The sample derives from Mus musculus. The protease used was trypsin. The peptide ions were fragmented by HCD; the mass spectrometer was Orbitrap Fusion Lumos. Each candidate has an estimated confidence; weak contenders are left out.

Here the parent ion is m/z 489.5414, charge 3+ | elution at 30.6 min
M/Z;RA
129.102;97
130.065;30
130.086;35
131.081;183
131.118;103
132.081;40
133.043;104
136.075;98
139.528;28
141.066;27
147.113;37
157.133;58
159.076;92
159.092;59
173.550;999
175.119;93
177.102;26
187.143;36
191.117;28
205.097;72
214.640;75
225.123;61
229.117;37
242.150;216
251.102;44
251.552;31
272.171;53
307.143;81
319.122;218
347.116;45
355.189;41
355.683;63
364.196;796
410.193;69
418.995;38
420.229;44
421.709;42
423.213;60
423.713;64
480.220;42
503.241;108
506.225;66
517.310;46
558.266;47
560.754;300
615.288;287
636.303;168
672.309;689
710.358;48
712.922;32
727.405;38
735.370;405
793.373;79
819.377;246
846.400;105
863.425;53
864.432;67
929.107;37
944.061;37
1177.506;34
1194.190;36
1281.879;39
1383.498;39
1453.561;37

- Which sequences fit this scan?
  C[Carbamidomethyl]WDYDPSDRPR
Match confidence: 99%
Could also be: n/a

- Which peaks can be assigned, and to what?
  a1 (133.04), imm Y (136.08), imm W (159.09), y1 (175.12), y3++ (214.64), y2 (272.17), a2 (319.12), b2 (347.12), y6-H2O++ (355.19), y6-NH3++ (355.68), y6++ (364.20), y7++ (421.71), y8++ (503.24), y9++ (560.75), y6-NH3 (710.36)

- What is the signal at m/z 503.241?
  That's y8++ at m/z 503.241, in other words the last 8 residues (YDPSDRPR), charge 2+.